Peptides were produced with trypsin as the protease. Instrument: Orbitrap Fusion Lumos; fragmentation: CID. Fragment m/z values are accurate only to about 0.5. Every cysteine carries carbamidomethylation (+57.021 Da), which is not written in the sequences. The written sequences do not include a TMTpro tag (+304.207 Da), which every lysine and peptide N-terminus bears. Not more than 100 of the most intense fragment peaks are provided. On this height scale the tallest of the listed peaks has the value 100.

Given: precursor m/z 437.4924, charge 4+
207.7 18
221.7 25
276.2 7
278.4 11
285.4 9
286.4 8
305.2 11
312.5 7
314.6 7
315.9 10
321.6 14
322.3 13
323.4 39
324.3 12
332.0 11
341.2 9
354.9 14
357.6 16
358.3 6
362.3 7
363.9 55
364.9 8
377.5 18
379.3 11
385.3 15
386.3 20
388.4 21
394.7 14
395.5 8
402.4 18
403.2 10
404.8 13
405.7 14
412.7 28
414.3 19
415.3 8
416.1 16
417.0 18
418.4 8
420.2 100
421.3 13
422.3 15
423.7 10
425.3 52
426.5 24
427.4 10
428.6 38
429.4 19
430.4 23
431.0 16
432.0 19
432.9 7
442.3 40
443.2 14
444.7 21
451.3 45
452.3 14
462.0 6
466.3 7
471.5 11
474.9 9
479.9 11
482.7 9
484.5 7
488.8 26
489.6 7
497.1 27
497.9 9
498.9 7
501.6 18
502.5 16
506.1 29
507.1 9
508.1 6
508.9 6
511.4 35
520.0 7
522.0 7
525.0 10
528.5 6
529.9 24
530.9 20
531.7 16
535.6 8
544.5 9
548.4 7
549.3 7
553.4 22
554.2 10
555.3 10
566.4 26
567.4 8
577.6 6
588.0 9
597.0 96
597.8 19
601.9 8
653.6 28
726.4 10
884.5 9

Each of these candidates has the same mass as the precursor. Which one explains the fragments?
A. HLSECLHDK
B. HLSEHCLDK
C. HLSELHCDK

C
Matches among the b and y ions: 15 for A, 15 for B and 20 for C.

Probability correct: 99%
Annotation: 278.4 b2^2+, 363.9 y3^2+, 386.3 b4^2+, 414.3 a1, 442.3 b1, 443.2 b1 iso1, 451.3 y1, 452.3 y1 iso1, 488.8 y5^2+, 511.4 b6^2+, 548.4 y2-H2O, 553.4 y6^2+, 555.3 b2, 566.4 y2, 567.4 y2 iso1, 597.0 y7^2+, 653.6 y8^2+, 726.4 y3, 884.5 b5